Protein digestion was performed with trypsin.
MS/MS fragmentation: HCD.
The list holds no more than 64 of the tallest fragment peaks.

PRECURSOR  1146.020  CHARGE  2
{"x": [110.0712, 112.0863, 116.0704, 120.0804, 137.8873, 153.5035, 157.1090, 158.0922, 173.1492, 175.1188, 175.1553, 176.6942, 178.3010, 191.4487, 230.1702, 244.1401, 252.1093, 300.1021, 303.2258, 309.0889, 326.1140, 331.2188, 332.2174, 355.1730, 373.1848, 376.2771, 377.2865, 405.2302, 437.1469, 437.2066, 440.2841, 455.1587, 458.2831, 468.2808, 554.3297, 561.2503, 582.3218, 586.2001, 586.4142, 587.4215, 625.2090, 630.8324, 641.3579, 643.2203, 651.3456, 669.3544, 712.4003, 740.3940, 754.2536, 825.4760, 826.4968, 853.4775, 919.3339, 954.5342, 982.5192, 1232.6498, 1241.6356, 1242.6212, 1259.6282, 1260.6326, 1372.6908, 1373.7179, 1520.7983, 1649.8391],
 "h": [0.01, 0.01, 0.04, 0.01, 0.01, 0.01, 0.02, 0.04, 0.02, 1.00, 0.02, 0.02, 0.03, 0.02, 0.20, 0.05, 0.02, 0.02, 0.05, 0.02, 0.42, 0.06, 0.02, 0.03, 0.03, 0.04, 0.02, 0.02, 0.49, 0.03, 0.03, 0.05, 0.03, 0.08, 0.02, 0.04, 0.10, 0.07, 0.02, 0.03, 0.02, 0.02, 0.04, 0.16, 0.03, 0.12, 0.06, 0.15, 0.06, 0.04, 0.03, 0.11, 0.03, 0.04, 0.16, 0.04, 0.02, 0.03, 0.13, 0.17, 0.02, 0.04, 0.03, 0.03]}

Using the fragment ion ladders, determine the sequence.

Precursor m/z 1146.020, charge 2+, neutral mass 2290.025 Da.

In the y series, reading runs from the C-terminus and begins at water plus a proton (19.018):
y1 175.1188: +156.1010 = R
y2 326.1140: +150.9952 = C(+47.98)
y3 455.1587: +129.0447 = E
y4 586.2001: +131.0414 = M
y5 643.2203: +57.0202 = G
y7 919.3339: +276.1136 = a gap (could be E + F, in either order)
Final y -> MH+: 1371.70 = an unread stretch

Starting from a proton (1.007), the b series reads from the N-terminus:
b1 331.2188: +330.2115 = T with the terminal +229.16
b2 468.2808: +137.0620 = H
b3 582.3218: +114.0410 = N
b4 669.3544: +87.0326 = S
b5 740.3940: +71.0396 = A
b6 853.4775: +113.0835 = L/I
b7 982.5192: +129.0417 = E
b9 1259.6282: +277.1090 = a gap (could be N + Y, in either order)

b 1259.6282 plus y 919.3339 differs from the neutral mass plus two protons by 113.08 = L/I

Putting the steps together: (tmt)-THNSALE<gap 277.1090>L<gap 276.1136>GMEC(triox)R. This is not a full sequence. Leu and Ile weigh the same, so both are written L.

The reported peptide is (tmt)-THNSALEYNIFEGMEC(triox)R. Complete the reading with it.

277.1090 Da is YN, whose residues add up to 277.106.
276.1136 Da is FE, whose residues add up to 276.111.
The peptide's calculated mass is 2290.020 Da.

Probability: 90%
Peak identities: y1 (175.1188), y2 (326.1140), y3 (455.1587), y4 (586.2001), y5 (643.2203), y7 (919.3339), b1 (331.2188), b2 (468.2808), b3 (582.3218), b4 (669.3544), b5 (740.3940), b6 (853.4775), b7 (982.5192), b9 (1259.6282), y1-H2O (157.1090), y1-NH3 (158.0922), y2-NH3 (309.0889), y3-H2O (437.1469), y5-H2O (625.2090), y6-H2O (754.2536), b4-H2O (651.3456), a1 (303.2258), a2 (440.2841), a3 (554.3297), a4 (641.3579), a5 (712.4003), a6 (825.4760), int(HN) (252.1093), imm H (110.0712), imm R-NH3 (112.0863), imm F (120.0804), whole tag (230.1702), b9 isotope (1260.6326)